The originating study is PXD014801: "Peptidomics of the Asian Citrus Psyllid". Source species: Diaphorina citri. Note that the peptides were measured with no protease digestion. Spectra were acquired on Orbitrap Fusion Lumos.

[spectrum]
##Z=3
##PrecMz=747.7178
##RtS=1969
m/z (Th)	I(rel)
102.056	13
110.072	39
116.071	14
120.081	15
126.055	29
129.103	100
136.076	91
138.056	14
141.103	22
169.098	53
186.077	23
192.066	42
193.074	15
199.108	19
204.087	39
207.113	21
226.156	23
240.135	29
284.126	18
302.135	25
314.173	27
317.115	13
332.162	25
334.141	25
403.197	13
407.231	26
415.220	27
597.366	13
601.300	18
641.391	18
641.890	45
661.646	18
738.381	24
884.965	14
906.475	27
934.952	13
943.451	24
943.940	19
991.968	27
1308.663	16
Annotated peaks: 407.231: y3 | 738.381: y6 | 906.475: y8 | 1308.663: y12 | 332.162: b3 | 403.197: b4 | 207.113: a2 | 240.135: int. PAA | 136.076: imm(Y)
Sequence: AYPAAPAYKPAYAPAPAYPKY (good)
Mods: none
Chemical formula: C111H153N23O27
Calculated monoisotopic mass: 2240.1306 Da
Share of listed intensity explained: 25%
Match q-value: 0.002
Precursor neutral mass: 2240.132 Da